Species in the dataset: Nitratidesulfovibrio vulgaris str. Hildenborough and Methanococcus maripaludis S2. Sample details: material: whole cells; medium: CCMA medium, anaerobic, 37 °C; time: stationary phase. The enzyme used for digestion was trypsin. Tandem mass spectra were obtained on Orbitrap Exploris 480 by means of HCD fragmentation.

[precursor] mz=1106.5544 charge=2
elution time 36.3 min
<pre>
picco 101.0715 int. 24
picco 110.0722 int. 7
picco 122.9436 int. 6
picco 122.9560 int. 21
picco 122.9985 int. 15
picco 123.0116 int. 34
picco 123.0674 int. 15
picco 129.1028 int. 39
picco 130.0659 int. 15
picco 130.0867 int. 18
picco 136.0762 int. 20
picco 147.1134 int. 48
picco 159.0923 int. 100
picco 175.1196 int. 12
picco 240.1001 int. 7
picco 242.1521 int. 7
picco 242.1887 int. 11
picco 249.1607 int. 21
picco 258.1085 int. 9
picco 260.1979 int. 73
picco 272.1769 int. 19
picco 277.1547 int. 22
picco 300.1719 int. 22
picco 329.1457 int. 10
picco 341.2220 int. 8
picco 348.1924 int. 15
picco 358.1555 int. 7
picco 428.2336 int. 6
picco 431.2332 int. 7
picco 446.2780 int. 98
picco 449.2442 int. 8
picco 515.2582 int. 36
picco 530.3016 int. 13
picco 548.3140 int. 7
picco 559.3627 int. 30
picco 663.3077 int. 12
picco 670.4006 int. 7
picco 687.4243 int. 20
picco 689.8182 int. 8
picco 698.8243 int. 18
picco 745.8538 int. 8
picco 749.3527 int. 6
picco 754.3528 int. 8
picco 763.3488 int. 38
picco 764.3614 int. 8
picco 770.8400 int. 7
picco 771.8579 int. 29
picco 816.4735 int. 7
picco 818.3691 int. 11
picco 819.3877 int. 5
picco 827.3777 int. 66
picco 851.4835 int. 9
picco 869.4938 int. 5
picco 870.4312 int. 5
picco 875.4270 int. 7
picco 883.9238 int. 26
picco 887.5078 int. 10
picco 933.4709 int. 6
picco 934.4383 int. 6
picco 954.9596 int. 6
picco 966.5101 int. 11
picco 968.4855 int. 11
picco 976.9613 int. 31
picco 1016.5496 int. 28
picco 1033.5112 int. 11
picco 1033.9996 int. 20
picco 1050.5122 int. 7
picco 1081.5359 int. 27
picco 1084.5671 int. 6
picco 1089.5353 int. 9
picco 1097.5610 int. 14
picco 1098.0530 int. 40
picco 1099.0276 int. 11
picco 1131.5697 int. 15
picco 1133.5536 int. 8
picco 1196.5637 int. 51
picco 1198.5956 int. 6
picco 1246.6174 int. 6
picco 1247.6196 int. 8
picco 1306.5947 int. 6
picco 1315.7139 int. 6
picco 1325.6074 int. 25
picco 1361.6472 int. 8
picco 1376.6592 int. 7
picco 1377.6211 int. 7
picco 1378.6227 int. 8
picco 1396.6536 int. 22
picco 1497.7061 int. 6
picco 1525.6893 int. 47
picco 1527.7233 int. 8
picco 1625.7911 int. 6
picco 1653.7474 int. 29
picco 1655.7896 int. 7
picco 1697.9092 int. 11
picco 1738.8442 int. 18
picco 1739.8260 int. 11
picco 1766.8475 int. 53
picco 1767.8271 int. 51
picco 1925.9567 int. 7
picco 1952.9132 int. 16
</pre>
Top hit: LYATVFRDDDEAEQLWLK
Reliability: secure, 99%
Alternative assignments: n/a
Mods: none | Elemental formula: C101H150N24O32 | Error: +4.3 ppm | Explained intensity: 74% | Backbone bonds with an ion: 15 of 17 | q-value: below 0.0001 | Protein: Alanine--tRNA ligase (alaS, P61700) | Organism: Nitratidesulfovibrio vulgaris
Ions assigned:
159.09 imm(W)
446.28 y3
260.20 y2
827.38 b14++
1766.85 b15
1196.56 b10
147.11 y1
1525.69 b13
1098.05 parent-NH3++
129.10 y1-H2O
763.35 b13++
976.96 b16++
559.36 y4
1653.75 b14
1016.55 y8
1081.54 b9
883.92 b15++
1325.61 b11
101.07 imm(Q)
1396.65 b12
277.15 b2
300.17 int(LW)
249.16 a2
136.08 imm(Y)
687.42 y5
272.18 int(LW-CO)
698.82 b12++
130.09 y1-NH3
1738.84 a15
1952.91 b16
1131.57 y9
348.19 b3
1097.56 parent-H2O++
530.30 b5-H2O
663.31 b11++
818.37 b14-H2O++
1033.51 b17++
966.51 b8
242.19 y2-H2O
968.49 y16++
887.51 y7
329.15 int(AEQ)
258.11 int(EQ)
851.48 b7
754.35 b13-H2O++
689.82 b12-H2O++
1378.62 b12-H2O
1247.62 y10 iso1
449.24 b4
1361.65 y11
431.23 b4-H2O
548.31 b5
816.47 y6
240.10 int(EQ-H2O)
242.15 int(QL)
670.40 y5-NH3
428.23 int(QLW)
1246.62 y10
869.49 y7-H2O